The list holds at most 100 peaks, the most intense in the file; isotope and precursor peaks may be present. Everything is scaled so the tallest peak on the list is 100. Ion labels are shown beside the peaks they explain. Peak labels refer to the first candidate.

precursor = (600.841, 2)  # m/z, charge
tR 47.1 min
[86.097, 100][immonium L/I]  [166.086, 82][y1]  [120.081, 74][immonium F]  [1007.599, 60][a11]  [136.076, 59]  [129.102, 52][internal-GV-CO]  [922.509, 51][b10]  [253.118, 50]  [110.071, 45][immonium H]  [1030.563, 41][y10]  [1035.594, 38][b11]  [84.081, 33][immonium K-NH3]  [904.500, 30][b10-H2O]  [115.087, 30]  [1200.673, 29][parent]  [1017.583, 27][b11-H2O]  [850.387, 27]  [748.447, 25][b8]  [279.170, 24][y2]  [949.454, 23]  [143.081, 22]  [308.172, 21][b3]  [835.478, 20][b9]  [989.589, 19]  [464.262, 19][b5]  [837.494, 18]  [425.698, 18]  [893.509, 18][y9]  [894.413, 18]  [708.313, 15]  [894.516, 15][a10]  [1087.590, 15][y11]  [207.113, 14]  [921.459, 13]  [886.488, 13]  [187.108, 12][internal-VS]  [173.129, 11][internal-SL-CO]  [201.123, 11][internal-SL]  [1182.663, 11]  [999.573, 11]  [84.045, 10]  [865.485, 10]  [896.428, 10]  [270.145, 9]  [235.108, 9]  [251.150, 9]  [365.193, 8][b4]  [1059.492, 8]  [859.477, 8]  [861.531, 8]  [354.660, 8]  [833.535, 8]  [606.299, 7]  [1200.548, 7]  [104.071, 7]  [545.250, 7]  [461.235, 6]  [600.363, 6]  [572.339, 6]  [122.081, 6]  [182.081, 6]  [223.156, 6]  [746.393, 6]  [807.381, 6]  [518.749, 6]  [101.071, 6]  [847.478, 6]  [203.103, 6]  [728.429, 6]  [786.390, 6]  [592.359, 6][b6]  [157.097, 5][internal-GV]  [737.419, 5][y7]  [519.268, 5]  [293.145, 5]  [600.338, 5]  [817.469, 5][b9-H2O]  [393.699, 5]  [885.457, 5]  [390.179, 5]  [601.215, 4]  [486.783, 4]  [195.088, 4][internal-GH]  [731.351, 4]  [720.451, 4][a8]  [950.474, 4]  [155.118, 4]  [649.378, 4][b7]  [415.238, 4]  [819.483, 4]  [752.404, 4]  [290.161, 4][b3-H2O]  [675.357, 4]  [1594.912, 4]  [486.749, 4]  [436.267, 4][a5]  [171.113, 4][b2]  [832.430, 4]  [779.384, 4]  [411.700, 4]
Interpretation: IGHGVKGVSSLF (confidence 99%)
Intensity explained: 58%
Bonds covered: 11 of 11
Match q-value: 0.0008
Organism: Homo sapiens
Precursor neutral mass: 1199.667 Da
Stretches of unproven order: none
Probably mixed in: AAYGRSPM[+15.9949]VSF (2+), giving b2 143.081, y2 253.118, b5 519.268, b6 606.299, b8 850.387, y8 896.428, b9 949.454, y9 1059.492

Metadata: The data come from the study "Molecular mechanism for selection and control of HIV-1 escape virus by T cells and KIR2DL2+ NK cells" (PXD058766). The study covers Homo sapiens and Human immunodeficiency virus 1. HLA class I-peptide complexes immunoprecipitated with W6/32 from infected cells, acid-eluted, RP-HPLC pre-fractionated into odd/even pools; nanoLC C18 60 min gradient, Q Exactive HF-X DDA, HCD. Sample details: strain: CD4.221-C*12:02; material: B lymphoblastoid cells; treatment: HIV-1 NL4-3 PolV472A infection; genotype: virus Pol V472A mutant; time: 3 days post infection; extract: HLA class I peptides (W6/32 immunoprecipitation); fraction: odd fraction pool. Prep note: protease digestion skipped.